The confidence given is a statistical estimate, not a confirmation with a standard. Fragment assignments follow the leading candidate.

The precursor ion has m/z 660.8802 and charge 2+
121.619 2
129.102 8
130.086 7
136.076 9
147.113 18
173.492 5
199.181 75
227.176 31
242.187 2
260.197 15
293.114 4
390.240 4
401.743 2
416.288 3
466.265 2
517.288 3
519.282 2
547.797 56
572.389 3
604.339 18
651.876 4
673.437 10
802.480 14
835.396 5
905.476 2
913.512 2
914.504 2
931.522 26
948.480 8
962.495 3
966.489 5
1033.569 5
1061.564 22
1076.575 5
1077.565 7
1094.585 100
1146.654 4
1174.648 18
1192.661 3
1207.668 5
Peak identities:
129.102,y1-18
130.086,y1-17
136.076,Y immonium
147.113,y1
199.181,a2
227.176,b2
242.187,y2-18
260.197,y2
293.114,YE internal
390.240,b3
401.743,y7^2
416.288,y4
466.265,y8^2
519.282,b4
547.797,y9^2
572.389,y5
604.339,y10^2
651.876,parent-18^2
673.437,y6
802.480,y7
905.476,b7
913.512,y8-18
931.522,y8
962.495,b8
1033.569,a9
1061.564,b9
1076.575,y9-18
1077.565,y9-17
1094.585,y9
1146.654,a10
1174.648,b10
1207.668,y10
What it could be: {"LIYEETRGVLK": "99%"}
Calculated monoisotopic mass: 1319.7449 Da
Intensity explained: 93%
Cleavage: one end was not made by the enzyme

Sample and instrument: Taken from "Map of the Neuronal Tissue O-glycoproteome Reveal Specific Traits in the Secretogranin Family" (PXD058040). Origin (species): Homo sapiens. The sample: strain: SH-SY5Y; material: conditioned culture medium (secretome); genotype: wild type; medium: serum-free RPMI. Peptides were produced with trypsin as the protease. Spectra were recorded on Orbitrap Fusion using HCD fragmentation.